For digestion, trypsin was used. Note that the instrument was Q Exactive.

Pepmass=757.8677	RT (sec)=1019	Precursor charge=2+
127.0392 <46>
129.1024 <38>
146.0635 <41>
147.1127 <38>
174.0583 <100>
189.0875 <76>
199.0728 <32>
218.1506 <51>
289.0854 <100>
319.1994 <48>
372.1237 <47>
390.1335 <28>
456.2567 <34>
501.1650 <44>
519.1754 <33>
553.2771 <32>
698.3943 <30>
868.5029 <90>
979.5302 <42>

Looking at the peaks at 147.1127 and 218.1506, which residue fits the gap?
The two peaks differ by 71.0379; this matches alanine (A), residue mass 71.0371.

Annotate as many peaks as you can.
147.1127 y(1) +K, 218.1506 y(2) +A, 319.1994 y(3) +T, 456.2567 y(4) +H, 698.3943 y(6) +KN, 868.5029 y(8) +GL, 174.0583 b(1) +[Acetyl]-M, 289.0854 b(2) +D, 390.1335 b(3) +T, 519.1754 b(4) +E, 129.1024 y(1)-H2O, 553.2771 y(5)-NH3, 979.5302 y(9)-NH3, 372.1237 b(3)-H2O, 501.1650 b(4)-H2O, 146.0635 a(1)

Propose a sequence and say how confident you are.
#1 [Acetyl]-MDTEQGLKNHTAK (0.99)

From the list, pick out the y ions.
y1, y2, y3, y4, y6 and y8.

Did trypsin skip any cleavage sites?
Cleavage was missed after K8, for a total of 1.

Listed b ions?
b1, b2, b3 and b4.

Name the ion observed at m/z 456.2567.
You are looking at y(4) at m/z 456.2567, which corresponds to the last 4 residues (HTAK), charge 1+.